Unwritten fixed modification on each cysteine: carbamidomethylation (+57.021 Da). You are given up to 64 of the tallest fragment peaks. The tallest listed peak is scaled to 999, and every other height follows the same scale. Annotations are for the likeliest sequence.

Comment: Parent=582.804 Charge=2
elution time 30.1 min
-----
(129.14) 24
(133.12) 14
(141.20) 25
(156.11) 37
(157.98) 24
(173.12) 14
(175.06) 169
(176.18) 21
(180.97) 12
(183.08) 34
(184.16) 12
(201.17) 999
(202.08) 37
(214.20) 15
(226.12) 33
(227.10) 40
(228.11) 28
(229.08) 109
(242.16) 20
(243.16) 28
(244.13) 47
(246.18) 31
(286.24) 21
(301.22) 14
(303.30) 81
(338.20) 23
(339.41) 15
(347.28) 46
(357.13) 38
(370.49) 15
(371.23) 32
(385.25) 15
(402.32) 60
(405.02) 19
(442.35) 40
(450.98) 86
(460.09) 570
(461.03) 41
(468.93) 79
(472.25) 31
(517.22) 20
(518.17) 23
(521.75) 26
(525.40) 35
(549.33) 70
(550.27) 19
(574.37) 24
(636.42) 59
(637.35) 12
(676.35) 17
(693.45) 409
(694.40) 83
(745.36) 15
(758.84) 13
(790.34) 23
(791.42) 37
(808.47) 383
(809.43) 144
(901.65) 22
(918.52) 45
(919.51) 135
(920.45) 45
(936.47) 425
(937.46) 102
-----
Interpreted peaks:
- y1, 175.06
- y2, 303.30
- y3, 402.32
- y4, 549.33
- y5, 636.42
- y6, 693.45
- y6^2, 347.28
- y7, 808.47
- y8, 936.47
- y8^2, 468.93
- y9^2, 525.40
- b2, 229.08
- b3, 357.13
- b4, 472.25
- y2-NH3, 286.24
- y7-H2O, 790.34
- y7-NH3, 791.42
- y8-H2O, 918.52
- y8-NH3, 919.51
- b7-H2O, 745.36
- a2, 201.17
- y4 M+1, 550.27
- y5 M+1, 637.35
- y6 M+1, 694.40
- y7 M+1, 809.43
- y8-NH3 M+1, 920.45
- y8 M+1, 937.46
Hits: {"DIQDGSFVKR": 0.99}
Modifications: none
Formula: C50H81N15O17
Intensity explained: 71%
Bond coverage: 9 of 9
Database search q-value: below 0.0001
Source protein: Ketol-acid reductoisomerase (NADP(+)) (ilvC, A0QUX8)
Protein's organism: Mycolicibacterium smegmatis
Measured neutral mass: 1163.593 Da
Residues the ladder does not order: none

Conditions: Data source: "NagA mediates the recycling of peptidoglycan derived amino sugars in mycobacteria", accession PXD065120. This one is from Mycolicibacterium smegmatis. The protease here was trypsin. MS/MS acquired on Orbitrap Fusion. Low-resolution MS/MS; allow 0.5 m/z on fragment masses.